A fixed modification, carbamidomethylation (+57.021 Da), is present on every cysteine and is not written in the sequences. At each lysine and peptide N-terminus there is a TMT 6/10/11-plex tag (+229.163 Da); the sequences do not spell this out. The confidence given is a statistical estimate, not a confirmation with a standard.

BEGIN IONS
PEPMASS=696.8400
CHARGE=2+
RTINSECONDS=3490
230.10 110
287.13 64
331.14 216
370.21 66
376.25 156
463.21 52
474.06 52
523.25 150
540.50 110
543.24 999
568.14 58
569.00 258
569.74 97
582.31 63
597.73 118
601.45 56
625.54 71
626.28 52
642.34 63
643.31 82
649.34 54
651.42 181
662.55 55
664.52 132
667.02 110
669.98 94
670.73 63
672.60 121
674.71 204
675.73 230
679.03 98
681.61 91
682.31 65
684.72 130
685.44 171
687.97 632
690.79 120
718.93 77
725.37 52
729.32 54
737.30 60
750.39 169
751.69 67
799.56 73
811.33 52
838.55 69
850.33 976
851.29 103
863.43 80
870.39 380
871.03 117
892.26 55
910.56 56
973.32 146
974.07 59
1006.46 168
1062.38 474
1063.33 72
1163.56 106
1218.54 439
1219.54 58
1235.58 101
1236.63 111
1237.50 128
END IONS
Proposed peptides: {"TPDWYNPDR": "98%"}
PTMs: only the fixed ones
Chemical formula: C60[13C]4H90N15[15N]O19
Calculated monoisotopic mass: 1391.6673 Da
Precursor error: -1.3 ppm
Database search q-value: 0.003
Source protein: Lymphocyte antigen 75 (LY75, O60449)
Taxon: Homo sapiens
Neutral mass: 1391.665 Da
Stretches of unproven order: P2-D3, P7-D8
Peak annotations:
b1	331.14
y3-17	370.21
b3	543.24
p-18^2	687.97
b4	729.32
y6	850.33
y6 M+1	851.29
b5	892.26
b6	1006.46
y8	1062.38
y8 M+1	1063.33
b8	1218.54
b8 M+1	1219.54

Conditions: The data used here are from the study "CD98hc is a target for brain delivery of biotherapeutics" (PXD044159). Species: Homo sapiens. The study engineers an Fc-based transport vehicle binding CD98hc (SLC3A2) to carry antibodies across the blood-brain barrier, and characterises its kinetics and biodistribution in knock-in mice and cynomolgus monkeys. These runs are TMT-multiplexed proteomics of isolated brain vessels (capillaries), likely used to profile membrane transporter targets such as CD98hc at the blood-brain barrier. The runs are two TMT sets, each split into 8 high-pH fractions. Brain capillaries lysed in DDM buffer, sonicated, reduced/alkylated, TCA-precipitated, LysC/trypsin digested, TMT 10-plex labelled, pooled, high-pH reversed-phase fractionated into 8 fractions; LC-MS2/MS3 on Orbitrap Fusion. The digesting enzyme was trypsin. Instrument and fragmentation method: Orbitrap Fusion, CID. Fragment tolerance: 0.5 m/z.